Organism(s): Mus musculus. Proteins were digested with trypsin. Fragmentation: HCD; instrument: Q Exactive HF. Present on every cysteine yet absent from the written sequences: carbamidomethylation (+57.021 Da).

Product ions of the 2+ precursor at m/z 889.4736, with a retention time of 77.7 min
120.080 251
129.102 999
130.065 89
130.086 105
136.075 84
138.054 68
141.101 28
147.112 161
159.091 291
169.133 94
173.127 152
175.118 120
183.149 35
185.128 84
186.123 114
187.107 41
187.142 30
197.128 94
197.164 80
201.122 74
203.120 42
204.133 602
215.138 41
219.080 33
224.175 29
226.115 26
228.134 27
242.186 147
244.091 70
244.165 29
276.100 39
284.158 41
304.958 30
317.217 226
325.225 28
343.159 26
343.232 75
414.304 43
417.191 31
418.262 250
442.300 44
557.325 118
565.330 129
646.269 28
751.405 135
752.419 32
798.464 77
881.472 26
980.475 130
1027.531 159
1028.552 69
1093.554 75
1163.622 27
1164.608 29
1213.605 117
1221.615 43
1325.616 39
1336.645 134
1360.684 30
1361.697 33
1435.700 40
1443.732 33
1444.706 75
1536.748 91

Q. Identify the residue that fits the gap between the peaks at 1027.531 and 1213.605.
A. Observed difference: 186.074. Matching residue: tryptophan (W). Residue mass: 186.079.

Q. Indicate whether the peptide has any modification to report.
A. No, none to report.

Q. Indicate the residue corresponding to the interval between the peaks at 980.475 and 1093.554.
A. Gap 113.079: leucine or isoleucine (L/I), residue mass 113.084.

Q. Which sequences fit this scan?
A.
* KLTVDQINDWFTIGK (99%)

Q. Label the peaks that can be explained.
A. 120.08 immonium F | 129.10 y1-18 | 130.09 y1-17 | 147.11 y1 | 159.09 immonium W | 173.13 TV-28 internal | 186.12 y2-18 | 187.11 y2-17 | 187.14 LT-28 internal | 197.13 LT-18 internal | 201.12 TV internal | 204.13 y2 | 215.14 LT internal | 224.18 b2-18 | 228.13 IN internal | 242.19 b2 | 244.09 DQ internal | 317.22 y3 | 325.23 b3-18 | 343.16 VDQ internal | 343.23 b3 | 414.30 a4 | 418.26 y4 | 442.30 b4 | 557.33 b5 | 565.33 y5 | 751.41 y6 | 798.46 b7 | 980.48 y8 | 1027.53 b9 | 1093.55 y9 | 1213.61 b10 | 1221.62 y10 | 1336.65 y11 | 1360.68 b11 | 1361.70 b11+i | 1435.70 y12 | 1443.73 b12-18 | 1444.71 b12-17 | 1536.75 y13

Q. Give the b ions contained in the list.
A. b2, b3, b4, b5, b7, b9, b10 and b11.

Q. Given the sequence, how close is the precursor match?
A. Theoretical m/z = 889.4778, thus error = -4.7 ppm.